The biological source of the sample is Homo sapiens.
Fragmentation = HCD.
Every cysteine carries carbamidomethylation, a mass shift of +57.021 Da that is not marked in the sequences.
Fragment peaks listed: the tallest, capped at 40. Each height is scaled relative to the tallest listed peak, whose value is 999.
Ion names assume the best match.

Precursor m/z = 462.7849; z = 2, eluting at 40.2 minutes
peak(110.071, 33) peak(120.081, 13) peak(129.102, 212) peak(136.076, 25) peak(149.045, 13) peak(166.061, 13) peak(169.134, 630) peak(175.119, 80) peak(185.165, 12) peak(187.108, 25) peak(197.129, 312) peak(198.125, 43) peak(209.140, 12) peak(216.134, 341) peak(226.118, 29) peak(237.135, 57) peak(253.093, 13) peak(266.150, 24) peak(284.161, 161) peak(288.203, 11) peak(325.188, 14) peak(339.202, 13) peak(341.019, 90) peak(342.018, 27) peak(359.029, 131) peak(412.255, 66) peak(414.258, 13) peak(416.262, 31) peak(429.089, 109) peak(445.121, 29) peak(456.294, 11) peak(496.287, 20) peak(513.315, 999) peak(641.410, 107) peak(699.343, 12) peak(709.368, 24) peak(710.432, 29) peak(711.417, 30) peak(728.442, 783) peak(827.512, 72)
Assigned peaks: 175.12 -> y(1) +R | 288.20 -> y(2) +L | 416.26 -> y(4) +GA | 513.32 -> y(5) +P | 641.41 -> y(6) +K | 728.44 -> y(7) +S | 827.51 -> y(8) +V | 414.26 -> y(8)(2+) | 197.13 -> b(2) +PV | 284.16 -> b(3) +S | 412.26 -> b(4) +K | 496.29 -> y(5)-17 | 710.43 -> y(7)-18 | 711.42 -> y(7)-17 | 266.15 -> b(3)-18 | 169.13 -> a(2) | 187.11 -> internal-VS | 198.13 -> internal-SK-18 | 216.13 -> internal-SK | 226.12 -> internal-PGA | 339.20 -> internal-PGAL
Peptide call: PVSKPGALR
P(correct): 99%
PTMs: none
Elemental formula: C41H73N13O11
Calculated monoisotopic mass: 923.5553 Da
Share of listed intensity explained: 82%
Organism: Homo sapiens
Measured neutral mass: 923.555 Da
Order not shown by the fragments: G6-A7